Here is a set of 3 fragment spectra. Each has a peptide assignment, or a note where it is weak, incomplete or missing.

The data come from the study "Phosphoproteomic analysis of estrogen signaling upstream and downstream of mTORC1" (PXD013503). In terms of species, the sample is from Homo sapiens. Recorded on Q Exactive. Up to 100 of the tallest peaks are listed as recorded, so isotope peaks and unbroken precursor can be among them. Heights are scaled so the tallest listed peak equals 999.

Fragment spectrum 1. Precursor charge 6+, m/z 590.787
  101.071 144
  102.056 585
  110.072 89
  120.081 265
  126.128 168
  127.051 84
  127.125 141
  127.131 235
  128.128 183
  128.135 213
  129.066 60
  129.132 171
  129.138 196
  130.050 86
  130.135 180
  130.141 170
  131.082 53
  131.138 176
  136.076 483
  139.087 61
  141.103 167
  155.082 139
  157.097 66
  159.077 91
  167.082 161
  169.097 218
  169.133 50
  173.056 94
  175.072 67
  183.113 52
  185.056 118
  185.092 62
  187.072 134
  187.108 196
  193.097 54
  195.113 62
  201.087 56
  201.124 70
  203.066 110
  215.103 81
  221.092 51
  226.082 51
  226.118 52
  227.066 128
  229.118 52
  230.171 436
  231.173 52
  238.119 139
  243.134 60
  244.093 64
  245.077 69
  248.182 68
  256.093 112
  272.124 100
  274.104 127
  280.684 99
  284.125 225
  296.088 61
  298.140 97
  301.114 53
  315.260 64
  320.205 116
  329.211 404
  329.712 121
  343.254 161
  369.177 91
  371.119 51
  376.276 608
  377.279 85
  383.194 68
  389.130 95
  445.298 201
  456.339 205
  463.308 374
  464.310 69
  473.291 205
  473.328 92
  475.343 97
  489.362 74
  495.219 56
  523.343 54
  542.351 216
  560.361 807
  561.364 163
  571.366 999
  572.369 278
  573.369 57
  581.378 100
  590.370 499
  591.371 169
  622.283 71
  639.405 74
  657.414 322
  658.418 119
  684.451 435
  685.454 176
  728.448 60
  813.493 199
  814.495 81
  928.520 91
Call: none found

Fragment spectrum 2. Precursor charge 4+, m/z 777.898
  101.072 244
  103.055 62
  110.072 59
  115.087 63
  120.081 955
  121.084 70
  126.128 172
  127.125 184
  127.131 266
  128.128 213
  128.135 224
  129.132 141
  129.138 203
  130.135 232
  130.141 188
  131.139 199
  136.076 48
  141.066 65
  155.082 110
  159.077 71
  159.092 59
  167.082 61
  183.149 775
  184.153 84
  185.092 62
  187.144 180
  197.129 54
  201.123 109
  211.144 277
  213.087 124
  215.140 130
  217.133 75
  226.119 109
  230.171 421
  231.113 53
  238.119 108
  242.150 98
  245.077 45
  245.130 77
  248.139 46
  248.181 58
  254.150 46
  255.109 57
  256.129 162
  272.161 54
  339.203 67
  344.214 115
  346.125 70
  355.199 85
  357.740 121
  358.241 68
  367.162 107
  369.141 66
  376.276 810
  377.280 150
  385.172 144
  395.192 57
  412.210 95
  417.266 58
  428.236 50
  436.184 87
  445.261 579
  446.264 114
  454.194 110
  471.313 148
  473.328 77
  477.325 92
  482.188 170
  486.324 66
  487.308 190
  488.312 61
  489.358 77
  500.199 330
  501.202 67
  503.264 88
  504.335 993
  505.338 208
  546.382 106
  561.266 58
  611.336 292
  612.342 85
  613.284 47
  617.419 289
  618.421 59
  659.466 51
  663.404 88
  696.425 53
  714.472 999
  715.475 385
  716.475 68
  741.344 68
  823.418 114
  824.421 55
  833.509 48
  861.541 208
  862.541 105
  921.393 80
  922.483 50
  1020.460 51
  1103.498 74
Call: unassigned

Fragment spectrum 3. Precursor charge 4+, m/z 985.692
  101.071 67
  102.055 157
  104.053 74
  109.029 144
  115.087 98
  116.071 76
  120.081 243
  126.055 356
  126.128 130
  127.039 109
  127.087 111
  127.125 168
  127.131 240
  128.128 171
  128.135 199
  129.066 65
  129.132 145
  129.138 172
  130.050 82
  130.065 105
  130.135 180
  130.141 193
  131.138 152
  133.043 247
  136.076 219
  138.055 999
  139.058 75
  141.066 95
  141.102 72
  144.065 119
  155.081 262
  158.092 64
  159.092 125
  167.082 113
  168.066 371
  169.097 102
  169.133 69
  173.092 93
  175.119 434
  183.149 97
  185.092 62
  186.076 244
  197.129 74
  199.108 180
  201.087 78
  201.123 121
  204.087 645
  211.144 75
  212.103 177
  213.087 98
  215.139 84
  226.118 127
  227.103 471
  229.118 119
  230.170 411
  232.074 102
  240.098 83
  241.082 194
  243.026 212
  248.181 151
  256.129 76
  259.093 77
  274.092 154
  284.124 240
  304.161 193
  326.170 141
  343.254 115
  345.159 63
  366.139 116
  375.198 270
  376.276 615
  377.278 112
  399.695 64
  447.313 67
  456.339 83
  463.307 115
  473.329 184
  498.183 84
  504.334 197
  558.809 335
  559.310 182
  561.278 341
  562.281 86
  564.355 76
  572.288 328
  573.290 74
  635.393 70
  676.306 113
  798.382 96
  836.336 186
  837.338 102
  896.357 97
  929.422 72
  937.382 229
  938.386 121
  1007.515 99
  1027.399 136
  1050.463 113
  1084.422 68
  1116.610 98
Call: no reliable match